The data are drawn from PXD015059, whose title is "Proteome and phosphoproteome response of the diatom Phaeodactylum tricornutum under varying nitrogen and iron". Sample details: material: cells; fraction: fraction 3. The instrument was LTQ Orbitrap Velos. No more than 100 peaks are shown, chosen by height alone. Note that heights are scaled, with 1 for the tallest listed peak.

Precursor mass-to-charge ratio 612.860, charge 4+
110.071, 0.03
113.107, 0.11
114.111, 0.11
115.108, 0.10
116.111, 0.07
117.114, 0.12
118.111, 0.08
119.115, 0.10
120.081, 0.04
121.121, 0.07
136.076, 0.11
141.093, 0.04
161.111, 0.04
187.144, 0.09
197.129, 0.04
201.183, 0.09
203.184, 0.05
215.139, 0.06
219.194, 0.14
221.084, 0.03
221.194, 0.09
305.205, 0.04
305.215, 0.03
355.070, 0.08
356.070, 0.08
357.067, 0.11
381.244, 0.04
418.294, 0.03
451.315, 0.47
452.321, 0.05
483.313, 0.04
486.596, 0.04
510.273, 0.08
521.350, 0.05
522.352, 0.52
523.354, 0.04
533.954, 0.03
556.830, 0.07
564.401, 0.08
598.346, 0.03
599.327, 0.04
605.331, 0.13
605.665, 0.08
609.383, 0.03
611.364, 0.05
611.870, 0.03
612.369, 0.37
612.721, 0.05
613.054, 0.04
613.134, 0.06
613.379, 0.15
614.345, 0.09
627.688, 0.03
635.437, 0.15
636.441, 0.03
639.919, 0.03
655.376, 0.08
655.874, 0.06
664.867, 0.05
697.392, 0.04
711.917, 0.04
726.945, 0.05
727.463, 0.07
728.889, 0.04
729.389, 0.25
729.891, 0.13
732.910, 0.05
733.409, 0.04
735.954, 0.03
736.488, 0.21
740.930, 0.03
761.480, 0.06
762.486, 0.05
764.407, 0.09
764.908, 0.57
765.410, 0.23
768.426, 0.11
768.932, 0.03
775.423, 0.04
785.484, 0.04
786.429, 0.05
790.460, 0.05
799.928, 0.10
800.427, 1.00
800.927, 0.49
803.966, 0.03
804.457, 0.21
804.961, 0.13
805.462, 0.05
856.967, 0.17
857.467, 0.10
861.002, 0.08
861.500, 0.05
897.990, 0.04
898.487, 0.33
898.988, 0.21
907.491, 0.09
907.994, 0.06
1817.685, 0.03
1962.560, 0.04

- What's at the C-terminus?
  Residue: lysine (K).

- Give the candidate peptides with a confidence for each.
  [iTRAQ8plex]-DK[iTRAQ8plex]LM[Oxidation]DTEAAITLAK[iTRAQ8plex]
Reliability: 99%
Other candidates: none

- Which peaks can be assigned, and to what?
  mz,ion
451.32,y1
522.35,y2
635.44,y3
736.49,y4
483.31,b3(2+)
556.83,b4(2+)
664.87,b6(2+)
729.39,b7(2+)
764.91,b8(2+)
800.43,b9(2+)
856.97,b10(2+)
907.49,b11(2+)
898.49,b11-H2O(2+)
187.14,internal IT-CO
197.13,internal IT-H2O
215.14,internal IT
305.22,whole tag
113.11,reporter
114.11,reporter
115.11,reporter
116.11,reporter
117.11,reporter
118.11,reporter
119.12,reporter
121.12,reporter
452.32,y1 iso1
523.35,y2 iso1
636.44,y3 iso1
729.89,b7(2+) iso1
765.41,b8(2+) iso1
800.93,b9(2+) iso1
857.47,b10(2+) iso1
898.99,b11-H2O(2+) iso1
907.99,b11(2+) iso1

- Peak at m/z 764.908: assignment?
  m/z 764.908 corresponds to b8(2+), i.e. the first 8 residues (DKLMDTEA), charge 2+.

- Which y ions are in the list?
  y1, y2, y3 and y4.